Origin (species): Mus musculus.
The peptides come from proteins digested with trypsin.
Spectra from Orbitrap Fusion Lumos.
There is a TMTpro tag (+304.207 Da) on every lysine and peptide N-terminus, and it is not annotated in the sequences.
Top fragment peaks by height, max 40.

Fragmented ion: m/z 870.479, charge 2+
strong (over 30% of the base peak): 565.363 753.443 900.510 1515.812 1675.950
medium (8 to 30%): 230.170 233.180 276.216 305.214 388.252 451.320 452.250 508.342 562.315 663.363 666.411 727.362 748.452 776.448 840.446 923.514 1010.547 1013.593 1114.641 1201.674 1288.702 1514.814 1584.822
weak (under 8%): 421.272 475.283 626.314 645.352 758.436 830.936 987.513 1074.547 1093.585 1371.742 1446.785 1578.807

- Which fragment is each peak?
  y1 +K at 451.32 | y2 +G at 508.34 | y3 +G at 565.36 | y4 +T at 666.41 | y5 +S at 753.44 | y6 +F at 900.51 | y7 +I at 1013.59 | y8 +T at 1114.64 | y9 +S at 1201.67 | y10 +S at 1288.70 | b1 +M(ox) at 452.25 | b3 +SS at 626.31 | b4 +T at 727.36 | b5 +I at 840.45 | b6 +F at 987.51 | b7 +S at 1074.55 | b2-CH4SO at 475.28 | b3-CH4SO at 562.32 | b4-CH4SO at 663.36 | b5-CH4SO at 776.45 | b6-CH4SO at 923.51 | b7-CH4SO at 1010.55 | intact tag at 305.21

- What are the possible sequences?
  1. M(ox)SSTIFSTGGK - 0.99

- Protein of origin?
  Serine/threonine-protein kinase PAK 2 (Pak2, Q8CIN4), residues 18 to 28.

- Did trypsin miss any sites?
  None were missed.

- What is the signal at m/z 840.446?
  m/z 840.446 is labelled b5, which refers to the first 5 residues (MSSTI), charge 1+.